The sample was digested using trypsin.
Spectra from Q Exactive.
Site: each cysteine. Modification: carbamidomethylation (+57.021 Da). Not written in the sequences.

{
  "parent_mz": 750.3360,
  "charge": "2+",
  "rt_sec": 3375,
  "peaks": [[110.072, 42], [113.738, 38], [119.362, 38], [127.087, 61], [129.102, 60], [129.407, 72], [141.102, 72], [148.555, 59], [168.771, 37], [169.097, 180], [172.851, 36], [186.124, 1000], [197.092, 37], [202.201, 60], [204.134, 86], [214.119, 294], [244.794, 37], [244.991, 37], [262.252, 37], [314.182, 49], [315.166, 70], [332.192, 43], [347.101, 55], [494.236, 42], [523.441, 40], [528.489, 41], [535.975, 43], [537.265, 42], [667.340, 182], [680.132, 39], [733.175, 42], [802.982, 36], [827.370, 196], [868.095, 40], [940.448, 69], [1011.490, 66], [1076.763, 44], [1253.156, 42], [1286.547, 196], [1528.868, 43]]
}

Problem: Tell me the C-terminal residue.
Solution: Lysine, K.

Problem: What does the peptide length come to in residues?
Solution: Peptide length = 13 residues.

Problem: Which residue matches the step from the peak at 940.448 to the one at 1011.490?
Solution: The distance between the peaks is 71.042, which fits the residue mass of alanine (A), 71.037.

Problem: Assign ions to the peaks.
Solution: 129.102 is y1-H2O | 186.124 is a2 | 197.092 is b2-NH3 | 204.134 is y2 | 214.119 is b2 | 314.182 is y3-H2O | 315.166 is y3-NH3 | 332.192 is y3 | 347.101 is internal DCA | 667.340 is y6 | 827.370 is y7 | 940.448 is y8 | 1011.490 is y9 | 1286.547 is y11

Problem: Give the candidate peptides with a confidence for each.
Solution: NVDCALCSTFQGK - 0.99

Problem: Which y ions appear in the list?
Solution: y2, y3, y6, y7, y8, y9 and y11.

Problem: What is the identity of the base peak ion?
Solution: The m/z 186.124 peak is a2, meaning the first 2 residues (NV), charge 1+, minus CO.